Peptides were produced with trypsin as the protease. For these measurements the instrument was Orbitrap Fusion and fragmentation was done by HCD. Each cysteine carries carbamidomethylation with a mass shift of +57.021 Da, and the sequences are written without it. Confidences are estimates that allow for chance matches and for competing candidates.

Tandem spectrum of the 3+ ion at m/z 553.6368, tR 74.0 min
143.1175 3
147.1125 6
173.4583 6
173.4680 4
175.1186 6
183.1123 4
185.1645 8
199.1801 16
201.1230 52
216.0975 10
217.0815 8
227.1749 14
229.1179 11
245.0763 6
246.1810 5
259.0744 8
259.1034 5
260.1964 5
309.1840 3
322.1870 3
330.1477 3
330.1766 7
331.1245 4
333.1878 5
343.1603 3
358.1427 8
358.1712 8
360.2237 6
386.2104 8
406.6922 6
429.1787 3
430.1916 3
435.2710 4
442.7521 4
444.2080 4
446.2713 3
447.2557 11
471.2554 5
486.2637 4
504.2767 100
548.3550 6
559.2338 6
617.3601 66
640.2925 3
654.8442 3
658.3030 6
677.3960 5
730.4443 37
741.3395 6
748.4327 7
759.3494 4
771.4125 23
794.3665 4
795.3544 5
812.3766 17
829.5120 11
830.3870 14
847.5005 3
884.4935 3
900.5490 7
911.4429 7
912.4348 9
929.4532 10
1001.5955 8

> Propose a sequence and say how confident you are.
1) DLNTDVTAVLLGSNVK (confidence 99%)

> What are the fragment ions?
147.1125 (y1), 199.1801 (int(LL-CO)), 201.1230 (a2), 216.0975 (int(NT)), 217.0815 (int(TD)), 227.1749 (int(LL)), 229.1179 (b2), 246.1810 (y2), 259.1034 (int(GSN)), 309.1840 (y6++), 331.1245 (int(NTD)), 343.1603 (b3), 358.1712 (int(GSNV)), 360.2237 (y3), 430.1916 (int(NTDV)), 444.2080 (b4), 447.2557 (y4), 486.2637 (y5-H2O), 504.2767 (y5), 559.2338 (b5), 617.3601 (y6), 640.2925 (b6-H2O), 658.3030 (b6), 730.4443 (y7), 741.3395 (b7-H2O), 759.3494 (b7), 812.3766 (b8-H2O), 829.5120 (y8), 830.3870 (b8), 900.5490 (y9), 911.4429 (b9-H2O), 912.4348 (b9-NH3), 929.4532 (b9), 1001.5955 (y10)

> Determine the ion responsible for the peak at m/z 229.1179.
The identity of the m/z 229.1179 peak is b2: the first 2 residues (DL), charge 1+.

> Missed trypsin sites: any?
No site was missed.

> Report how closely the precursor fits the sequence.
Taking 553.6368 as the calculated m/z, the error equals -0.1 ppm.